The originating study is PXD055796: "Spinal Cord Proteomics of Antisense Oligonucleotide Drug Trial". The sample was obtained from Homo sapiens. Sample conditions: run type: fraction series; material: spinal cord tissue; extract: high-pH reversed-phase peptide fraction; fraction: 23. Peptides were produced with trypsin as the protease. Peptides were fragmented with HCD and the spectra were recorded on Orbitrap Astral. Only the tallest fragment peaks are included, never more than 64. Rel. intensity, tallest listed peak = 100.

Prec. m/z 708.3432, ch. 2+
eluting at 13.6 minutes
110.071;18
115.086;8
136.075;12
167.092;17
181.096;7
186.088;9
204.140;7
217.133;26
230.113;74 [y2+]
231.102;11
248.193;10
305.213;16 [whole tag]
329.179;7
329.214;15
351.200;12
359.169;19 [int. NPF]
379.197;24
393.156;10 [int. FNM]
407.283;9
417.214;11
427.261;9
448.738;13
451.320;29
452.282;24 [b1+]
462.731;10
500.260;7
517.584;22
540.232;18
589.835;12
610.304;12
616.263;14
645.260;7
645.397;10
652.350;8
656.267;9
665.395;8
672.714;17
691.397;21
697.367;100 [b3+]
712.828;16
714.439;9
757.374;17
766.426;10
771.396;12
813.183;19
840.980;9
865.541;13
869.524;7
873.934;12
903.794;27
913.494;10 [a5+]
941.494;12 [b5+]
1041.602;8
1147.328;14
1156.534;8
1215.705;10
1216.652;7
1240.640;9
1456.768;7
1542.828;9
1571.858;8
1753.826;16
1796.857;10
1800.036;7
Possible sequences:
1) [TMTpro]-FMNPFNMPN (0.95)
Mods: a TMTpro tag on the N-terminus
Calculated monoisotopic mass: 1414.6698 Da
Precursor error: +1.4 ppm
Bond coverage: 4 of 8
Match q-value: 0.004
Protein match: Stress-induced-phosphoprotein 1 (STIP1, P31948)
Termini: one end was not made by the enzyme